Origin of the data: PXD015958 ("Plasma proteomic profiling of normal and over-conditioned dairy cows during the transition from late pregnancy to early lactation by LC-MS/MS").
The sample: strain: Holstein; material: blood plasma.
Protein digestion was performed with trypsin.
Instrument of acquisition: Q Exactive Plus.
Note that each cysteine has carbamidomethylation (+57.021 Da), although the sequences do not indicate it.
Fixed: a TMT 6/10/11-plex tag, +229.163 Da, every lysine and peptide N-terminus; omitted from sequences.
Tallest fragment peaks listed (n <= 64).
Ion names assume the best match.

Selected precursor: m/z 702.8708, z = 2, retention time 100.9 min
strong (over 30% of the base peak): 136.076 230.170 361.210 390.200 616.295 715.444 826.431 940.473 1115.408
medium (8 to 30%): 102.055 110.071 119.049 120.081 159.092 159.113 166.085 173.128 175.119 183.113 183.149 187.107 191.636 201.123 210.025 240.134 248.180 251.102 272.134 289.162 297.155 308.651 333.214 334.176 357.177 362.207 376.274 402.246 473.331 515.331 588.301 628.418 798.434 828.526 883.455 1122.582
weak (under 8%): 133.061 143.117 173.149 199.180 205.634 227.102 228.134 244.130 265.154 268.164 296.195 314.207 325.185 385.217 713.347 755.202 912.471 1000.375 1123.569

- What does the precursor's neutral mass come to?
  It comes to 1403.727 Da, via (m/z − 1.00728) × 2.

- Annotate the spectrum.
  102.06 imm. E
120.08 imm. F
166.09 y1
228.13 int LGG
230.17 tag ion
265.15 y2
268.16 int PLG
325.19 int PLGG
334.18 y3-H2O
362.21 a1
390.20 b1
588.30 a3
616.30 b3
713.35 b4
798.43 a5
826.43 b5
883.46 b6
940.47 b7
1122.58 b9-H2O

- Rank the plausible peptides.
  CPEPLGGLSVF
Probability: 99%

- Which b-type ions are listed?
  b1, b3, b4, b5, b6 and b7.

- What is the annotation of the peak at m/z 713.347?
  The signal at m/z 713.347 is annotated b4: the first 4 residues (CPEP), charge 1+.

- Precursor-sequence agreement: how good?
  Theoretical m/z = 702.8734, thus error = -3.6 ppm.

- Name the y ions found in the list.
  y1 and y2.